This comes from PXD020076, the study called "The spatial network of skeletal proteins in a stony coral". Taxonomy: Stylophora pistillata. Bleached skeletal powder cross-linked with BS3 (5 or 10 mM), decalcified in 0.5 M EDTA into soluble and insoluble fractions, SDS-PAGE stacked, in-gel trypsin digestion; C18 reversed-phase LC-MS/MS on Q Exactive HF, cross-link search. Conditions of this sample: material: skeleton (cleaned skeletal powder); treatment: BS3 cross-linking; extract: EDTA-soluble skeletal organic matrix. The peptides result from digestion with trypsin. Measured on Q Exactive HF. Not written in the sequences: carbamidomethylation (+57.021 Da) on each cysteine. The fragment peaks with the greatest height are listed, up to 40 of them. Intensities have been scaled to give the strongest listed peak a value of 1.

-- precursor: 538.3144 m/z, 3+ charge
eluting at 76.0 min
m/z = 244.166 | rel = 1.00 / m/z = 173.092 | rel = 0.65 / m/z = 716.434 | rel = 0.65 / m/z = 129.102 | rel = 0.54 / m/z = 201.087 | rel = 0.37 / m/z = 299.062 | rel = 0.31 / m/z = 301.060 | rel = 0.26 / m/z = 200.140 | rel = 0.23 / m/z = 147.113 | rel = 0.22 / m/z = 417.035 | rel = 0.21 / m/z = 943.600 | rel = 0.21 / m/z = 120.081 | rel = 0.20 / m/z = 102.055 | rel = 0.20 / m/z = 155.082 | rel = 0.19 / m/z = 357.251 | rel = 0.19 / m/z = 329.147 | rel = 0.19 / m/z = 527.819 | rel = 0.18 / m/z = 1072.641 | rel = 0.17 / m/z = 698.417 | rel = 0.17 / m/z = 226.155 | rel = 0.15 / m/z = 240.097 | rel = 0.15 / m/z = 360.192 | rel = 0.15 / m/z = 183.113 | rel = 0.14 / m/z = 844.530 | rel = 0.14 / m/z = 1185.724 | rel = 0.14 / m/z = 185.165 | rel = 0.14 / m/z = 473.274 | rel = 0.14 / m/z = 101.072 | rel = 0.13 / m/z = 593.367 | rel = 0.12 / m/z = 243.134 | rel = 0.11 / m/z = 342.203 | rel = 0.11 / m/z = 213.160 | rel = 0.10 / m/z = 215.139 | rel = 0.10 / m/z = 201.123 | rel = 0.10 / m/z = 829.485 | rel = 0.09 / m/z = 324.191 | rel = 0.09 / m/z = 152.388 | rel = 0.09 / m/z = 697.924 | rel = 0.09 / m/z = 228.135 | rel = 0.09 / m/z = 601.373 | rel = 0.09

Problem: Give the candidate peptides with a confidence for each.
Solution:
  AEQVIEVKPYVLPK	confident

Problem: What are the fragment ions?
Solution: y2+ = 244.166; a2+ = 173.092; y6+ = 716.434; y1-H2O+ = 129.102; b2+ = 201.087; int. QV-CO = 200.140; y1+ = 147.113; y8+ = 943.600; imm. E = 102.055; y3+ = 357.251; b3+ = 329.147; y9-H2O++ = 527.819; y9+ = 1072.641; y12-NH3++ = 698.417; y2-H2O+ = 226.155; int. PYV = 360.192; y7+ = 844.530; y10+ = 1185.724; int. VI-CO = 185.165; int. PYVL = 473.274; imm. Q = 101.072; y10++ = 593.367; int. IE = 243.134; int. VIE = 342.203; int. VI = 213.160; int. IE-CO = 215.139; int. VIE-H2O = 324.191; y12-H2O++ = 697.924; int. QV = 228.135

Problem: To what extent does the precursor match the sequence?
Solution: Compared with the calculated m/z (538.3151), the error amounts to -1.4 ppm.

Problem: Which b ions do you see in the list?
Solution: b2 and b3.